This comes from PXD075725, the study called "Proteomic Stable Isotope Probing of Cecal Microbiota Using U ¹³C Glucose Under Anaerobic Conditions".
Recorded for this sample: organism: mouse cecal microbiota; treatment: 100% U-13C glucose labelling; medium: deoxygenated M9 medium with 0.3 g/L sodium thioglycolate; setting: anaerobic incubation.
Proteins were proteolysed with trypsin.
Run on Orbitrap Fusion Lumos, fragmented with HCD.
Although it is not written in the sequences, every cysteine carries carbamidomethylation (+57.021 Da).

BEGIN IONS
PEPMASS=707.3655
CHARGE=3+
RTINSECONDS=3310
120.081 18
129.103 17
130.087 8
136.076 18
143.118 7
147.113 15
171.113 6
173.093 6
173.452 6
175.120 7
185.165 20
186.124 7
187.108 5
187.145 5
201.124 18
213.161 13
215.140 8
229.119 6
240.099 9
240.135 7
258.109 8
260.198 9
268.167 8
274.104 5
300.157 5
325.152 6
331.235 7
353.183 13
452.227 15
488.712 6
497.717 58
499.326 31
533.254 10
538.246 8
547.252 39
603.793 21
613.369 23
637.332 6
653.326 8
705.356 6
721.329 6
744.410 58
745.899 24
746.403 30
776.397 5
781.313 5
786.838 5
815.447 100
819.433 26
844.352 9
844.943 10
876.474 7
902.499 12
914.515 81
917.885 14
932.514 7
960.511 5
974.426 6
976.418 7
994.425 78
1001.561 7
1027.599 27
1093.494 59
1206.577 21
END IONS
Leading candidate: NVHTPGDSADVLVAMNPAALK (99%)
PTMs: none
Cleavages seen: 12 of 20
Measured neutral mass: 2119.075 Da
Order not shown by the fragments: N1-T4, P5-D7, S8-D10, P17-A18
Identified fragments: 129.103: y1-18, 130.087: y1-17, 143.118: VA-28 internal, 147.113: y1, 171.113: VA internal, 185.165: VL-28 internal, 186.124: a2, 213.161: VL internal, 240.135: PAA internal, 260.198: y2, 274.104: DSA internal, 331.235: y3, 452.227: b4, 488.712: b10-18^2+, 497.717: b10^2+, 499.326: y5, 538.246: b11-18^2+, 547.252: b11^2+, 603.793: b12^2+, 613.369: y6, 653.326: b13^2+, 721.329: b7, 744.410: y7, 815.447: y8, 914.515: y9, 976.418: b10-18, 994.425: b10, 1027.599: y10, 1093.494: b11, 1206.577: b12